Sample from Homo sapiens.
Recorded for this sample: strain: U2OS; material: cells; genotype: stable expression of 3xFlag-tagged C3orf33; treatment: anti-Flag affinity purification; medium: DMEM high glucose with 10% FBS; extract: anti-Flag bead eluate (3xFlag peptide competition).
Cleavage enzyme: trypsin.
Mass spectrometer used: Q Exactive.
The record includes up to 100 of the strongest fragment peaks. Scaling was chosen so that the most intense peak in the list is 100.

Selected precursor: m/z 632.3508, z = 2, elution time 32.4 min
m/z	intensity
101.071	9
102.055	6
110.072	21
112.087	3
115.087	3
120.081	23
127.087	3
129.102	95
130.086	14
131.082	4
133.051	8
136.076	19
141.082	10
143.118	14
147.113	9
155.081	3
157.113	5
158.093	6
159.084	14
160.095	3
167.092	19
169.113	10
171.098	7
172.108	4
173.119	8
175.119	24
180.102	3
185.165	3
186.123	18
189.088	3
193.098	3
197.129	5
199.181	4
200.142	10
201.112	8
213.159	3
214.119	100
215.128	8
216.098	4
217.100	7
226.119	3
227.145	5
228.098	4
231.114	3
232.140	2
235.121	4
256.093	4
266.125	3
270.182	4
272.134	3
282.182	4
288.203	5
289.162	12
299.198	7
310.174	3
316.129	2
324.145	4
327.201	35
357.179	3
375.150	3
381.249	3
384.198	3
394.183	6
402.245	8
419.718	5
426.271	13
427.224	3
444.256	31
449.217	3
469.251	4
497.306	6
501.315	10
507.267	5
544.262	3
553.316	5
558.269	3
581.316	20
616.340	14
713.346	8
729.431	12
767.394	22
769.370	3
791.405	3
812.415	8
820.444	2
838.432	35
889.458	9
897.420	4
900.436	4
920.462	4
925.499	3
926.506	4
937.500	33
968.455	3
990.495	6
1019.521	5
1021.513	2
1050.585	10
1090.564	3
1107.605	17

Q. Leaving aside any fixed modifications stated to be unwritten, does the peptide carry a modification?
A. Yes, this peptide has carbamidomethylation on the N-terminus.

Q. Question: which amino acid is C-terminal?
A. R, arginine.

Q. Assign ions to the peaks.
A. 175.119 (y1) | 444.256 (y4) | 581.316 (y5) | 767.394 (y6) | 384.198 (y6++) | 838.432 (y7) | 419.718 (y7++) | 937.500 (y8) | 469.251 (y8++) | 1050.585 (y9) | 1107.605 (y10) | 214.119 (b2) | 327.201 (b3) | 426.271 (b4) | 497.306 (b5) | 820.444 (b7) | 158.093 (y1-NH3) | 129.102 (a1) | 186.123 (a2) | 185.165 (int. IV-CO) | 213.159 (int. IV) | 235.121 (int. HP) | 270.182 (int. GIV) | 324.145 (int. WH) | 110.072 (immonium H) | 112.087 (immonium R-NH3)

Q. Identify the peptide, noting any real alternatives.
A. [Carbamidomethyl]-VGIVAWHPTAR
Estimated probability: 0.85

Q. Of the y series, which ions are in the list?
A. y1, y4, y5, y6, y7, y8, y9 and y10.

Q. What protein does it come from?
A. Coronin-1C (CORO1C, Q9ULV4), residues 133 to 143.